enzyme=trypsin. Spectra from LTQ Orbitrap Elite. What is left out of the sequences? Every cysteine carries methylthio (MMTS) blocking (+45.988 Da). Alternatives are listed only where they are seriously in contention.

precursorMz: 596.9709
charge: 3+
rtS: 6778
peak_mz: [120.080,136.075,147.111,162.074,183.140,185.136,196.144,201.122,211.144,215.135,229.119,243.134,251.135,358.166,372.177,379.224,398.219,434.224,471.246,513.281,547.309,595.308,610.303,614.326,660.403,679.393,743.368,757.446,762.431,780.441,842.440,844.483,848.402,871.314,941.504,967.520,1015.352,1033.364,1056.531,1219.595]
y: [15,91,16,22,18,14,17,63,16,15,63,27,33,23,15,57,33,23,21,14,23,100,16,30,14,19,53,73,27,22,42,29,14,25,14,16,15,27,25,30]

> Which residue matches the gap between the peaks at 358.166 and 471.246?
Gap: 113.080 | Match: leucine or isoleucine (L/I) | Residue mass: 113.084

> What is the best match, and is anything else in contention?
VEELVYDVVETASHAK
Probability correct: 0.99

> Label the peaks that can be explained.
  136.08 immonium Y
  147.11 y1+
  201.12 a2+
  229.12 b2+
  243.13 EL internal
  358.17 b3+
  372.18 EEL internal
  471.25 b4+
  513.28 y5+
  610.30 y11++
  614.33 y6+
  743.37 y7+
  842.44 y8+
  848.40 b7+
  941.50 y9+
  1056.53 y10+
  1219.60 y11+

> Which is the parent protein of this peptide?
Late embryogenesis abundant protein (HPBE_LOCUS12191, A0A3P8D4H1), residues 789 to 804.

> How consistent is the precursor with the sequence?
Theory gives m/z 596.9720; the error is then -1.8 ppm.

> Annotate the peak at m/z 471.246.
Assignment for m/z 471.246: b4+, i.e. the first 4 residues (VEEL), charge 1+.

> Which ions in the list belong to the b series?
b2, b3, b4 and b7.